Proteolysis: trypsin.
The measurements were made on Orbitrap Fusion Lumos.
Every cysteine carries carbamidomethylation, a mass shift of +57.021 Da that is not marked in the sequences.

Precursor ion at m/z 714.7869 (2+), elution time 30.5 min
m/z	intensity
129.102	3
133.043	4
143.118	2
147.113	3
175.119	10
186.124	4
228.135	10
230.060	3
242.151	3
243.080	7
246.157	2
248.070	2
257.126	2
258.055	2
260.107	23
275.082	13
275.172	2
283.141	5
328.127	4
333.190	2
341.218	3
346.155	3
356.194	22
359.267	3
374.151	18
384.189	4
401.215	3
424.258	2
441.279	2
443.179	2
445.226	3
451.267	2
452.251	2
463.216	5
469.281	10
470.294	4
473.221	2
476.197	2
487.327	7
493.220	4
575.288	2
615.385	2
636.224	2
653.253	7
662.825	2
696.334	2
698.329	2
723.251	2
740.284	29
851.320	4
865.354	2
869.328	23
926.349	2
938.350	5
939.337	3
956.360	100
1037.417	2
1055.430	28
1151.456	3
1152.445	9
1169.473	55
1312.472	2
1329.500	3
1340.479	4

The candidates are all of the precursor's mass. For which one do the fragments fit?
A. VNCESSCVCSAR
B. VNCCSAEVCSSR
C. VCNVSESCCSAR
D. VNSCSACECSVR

C, peptide VCNVSESCCSAR. How many b and y ions match? 7 for A, 4 for B, 14 for C and 2 for D.

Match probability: 99%
Interpreted peaks: 133.04 -> imm. C(cam); 175.12 -> y1; 230.06 -> SC-H2O internal; 246.16 -> y2; 248.07 -> SC internal; 260.11 -> b2; 275.08 -> CN internal; 333.19 -> y3; 346.16 -> a3; 374.15 -> b3; 445.23 -> a4; 473.22 -> b4; 476.20 -> y4-NH3; 493.22 -> y4; 636.22 -> y5-NH3; 653.25 -> y5; 723.25 -> y6-NH3; 740.28 -> y6; 851.32 -> y7-H2O; 869.33 -> y7; 938.35 -> y8-H2O; 939.34 -> y8-NH3; 956.36 -> y8; 1037.42 -> y9-H2O; 1055.43 -> y9; 1151.46 -> y10-H2O; 1152.45 -> y10-NH3; 1169.47 -> y10; 1312.47 -> y11-NH3; 1329.50 -> y11